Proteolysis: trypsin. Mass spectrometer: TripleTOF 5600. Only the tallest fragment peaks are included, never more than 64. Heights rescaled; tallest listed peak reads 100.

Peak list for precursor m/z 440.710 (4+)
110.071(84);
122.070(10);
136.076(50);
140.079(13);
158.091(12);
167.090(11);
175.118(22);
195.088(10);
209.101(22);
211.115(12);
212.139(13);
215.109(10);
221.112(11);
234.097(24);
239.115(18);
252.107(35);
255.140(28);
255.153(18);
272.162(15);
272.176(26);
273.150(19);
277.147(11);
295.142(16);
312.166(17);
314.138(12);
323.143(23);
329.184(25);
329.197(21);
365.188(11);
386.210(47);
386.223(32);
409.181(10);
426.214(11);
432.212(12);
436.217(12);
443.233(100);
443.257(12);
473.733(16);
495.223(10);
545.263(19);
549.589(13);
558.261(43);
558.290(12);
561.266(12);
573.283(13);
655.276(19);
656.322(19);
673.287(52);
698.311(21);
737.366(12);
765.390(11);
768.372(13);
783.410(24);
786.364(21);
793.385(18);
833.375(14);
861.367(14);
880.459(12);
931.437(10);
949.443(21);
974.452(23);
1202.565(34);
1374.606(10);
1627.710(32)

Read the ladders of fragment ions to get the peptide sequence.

A precursor at m/z 440.710 with charge 4+ means a neutral mass of 1758.811 Da.

y ladder from the C-terminus, baseline water + proton = 19.018:
y1 175.118: +156.100 = R
y2 272.176: +97.058 = P
y3 329.197: +57.021 = G
y4 386.210: +57.013 = G
y5 443.233: +57.023 = G
y6 558.261: +115.028 = possibly D
y7 673.287: +115.026 = D
y8 786.364: +113.077 = L/I
y9 949.443: +163.079 = Y
Difference between MH+ and the last y ion: 810.38 = a stretch of undetermined residues

b ions: N-terminus first, starting mass one proton (1.007):
b ion 365.188: +364.181 = a stretch of undetermined residues
b ion 436.217: +71.029 = A
b ion 573.283: +137.066 = H
b ion 974.452: +401.169 = a stretch of undetermined residues
b ion 1202.565: +228.113 = tentatively D + L/I, or E + V, or M + P, order unknown
b ion 1374.606: +172.041 = tentatively D + G, order unknown

Across the two ladders, b 573.283 to the complement of y 949.443: 238.10 = tentatively H + T, order unknown

Sequence with mass gaps: [364.181]AH[238.10]YLD[115.028]GGGPR. Read L as L or I.

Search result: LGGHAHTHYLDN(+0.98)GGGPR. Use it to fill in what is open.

364.181: LGGH, 364.186 by calculation
238.10: TH, 238.107 by calculation
115.028: N(+0.98), 115.027 by calculation
Total: 1758.819 Da calculated, 1758.811 Da from the precursor.

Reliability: 99%
What each peak is:
y5: 443.233
imm(H): 110.071
y7: 673.287
imm(Y): 136.076
y4: 386.210
y6: 558.261
int GGH: 252.107
b11: 1202.565
y2-NH3: 255.140
y2: 272.176
b9: 974.452
int GGHA: 323.143
y1: 175.118
int HA: 209.101
y13(2+): 698.311
y3: 329.197
y9: 949.443
y8: 786.364
y7-H2O: 655.276
b7-H2O: 656.322
b16(2+): 793.385
int HT: 239.115
y3-NH3: 312.166
y16(3+): 549.589
b6: 573.283
y8-H2O: 768.372
y1-NH3: 158.091
int HT-CO: 211.115
b5: 436.217
y5-NH3: 426.214
b4: 365.188
int GH-CO: 167.090
y9-H2O: 931.437
int GH: 195.088
b13: 1374.606